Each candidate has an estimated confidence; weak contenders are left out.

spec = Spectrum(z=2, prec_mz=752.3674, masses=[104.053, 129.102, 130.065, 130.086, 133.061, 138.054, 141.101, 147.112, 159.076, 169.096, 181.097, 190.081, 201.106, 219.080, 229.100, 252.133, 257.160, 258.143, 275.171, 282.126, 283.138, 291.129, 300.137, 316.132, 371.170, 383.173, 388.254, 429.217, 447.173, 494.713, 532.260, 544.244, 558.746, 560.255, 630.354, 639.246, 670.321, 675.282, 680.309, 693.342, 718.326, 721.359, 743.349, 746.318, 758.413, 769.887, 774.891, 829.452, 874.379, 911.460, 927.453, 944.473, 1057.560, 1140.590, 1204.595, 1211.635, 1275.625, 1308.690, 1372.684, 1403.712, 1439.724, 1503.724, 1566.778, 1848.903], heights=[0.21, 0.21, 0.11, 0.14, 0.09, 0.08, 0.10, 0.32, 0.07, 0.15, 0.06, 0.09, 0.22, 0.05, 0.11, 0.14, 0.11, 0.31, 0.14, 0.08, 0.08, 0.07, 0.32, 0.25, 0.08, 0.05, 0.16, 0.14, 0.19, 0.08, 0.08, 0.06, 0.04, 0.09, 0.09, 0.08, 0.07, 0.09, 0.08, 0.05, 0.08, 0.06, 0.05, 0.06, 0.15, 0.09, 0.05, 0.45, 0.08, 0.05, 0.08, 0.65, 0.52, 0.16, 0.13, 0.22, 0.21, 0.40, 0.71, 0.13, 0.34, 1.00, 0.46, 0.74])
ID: MPAM(ox)LDAQNQLQK
ID confidence: 0.99
Modified residues: oxidation on M4
Error: -1.3 ppm
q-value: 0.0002
Neutral mass: 1502.720 Da
Peak labels:
mz,ion
1503.724,p
1372.684,y12
944.473,y8
1057.560,y9
829.452,y7
1308.690,y12-CH4SO
147.112,y1
300.137,b3
258.143,y2-NH3
316.132,internal-PAM(ox)
1211.635,y11-CH4SO
201.106,a2
1275.625,y11
104.053,Imm-M
129.102,y1-H2O
447.173,b4
388.254,y3
1140.590,y10-CH4SO
758.413,y6
169.096,internal-PA
275.171,y2
130.086,y1-NH3
429.217,internal-PAM(ox)L
1204.595,y10
229.100,b2
257.160,y2-H2O
141.101,internal-PA-CO
630.354,y5
560.255,b5
675.282,b6
718.326,a7
532.260,a5
927.453,y8-NH3
874.379,b8
282.126,b3-H2O
746.318,b7
544.244,internal-PAM(ox)LD
383.173,b4-CH4SO
219.080,internal-AM(ox)

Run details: Sample from Flavobacterium johnsoniae. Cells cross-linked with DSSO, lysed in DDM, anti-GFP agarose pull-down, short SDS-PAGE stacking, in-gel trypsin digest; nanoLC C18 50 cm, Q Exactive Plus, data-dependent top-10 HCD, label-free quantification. Conditions of this sample: strain: CJ1827 (streptomycin-resistant derivative of ATCC 17061); material: cell lysate; medium: Casitone Yeast Extract (CYE); extract: anti-GFP co-immunoprecipitation after DSSO cross-linking. Enzyme used for proteolysis: trypsin. Spectrometer: Q Exactive Plus. Multiply charged fragments may be listed at their singly charged m/z, since the data were charge-deconvoluted.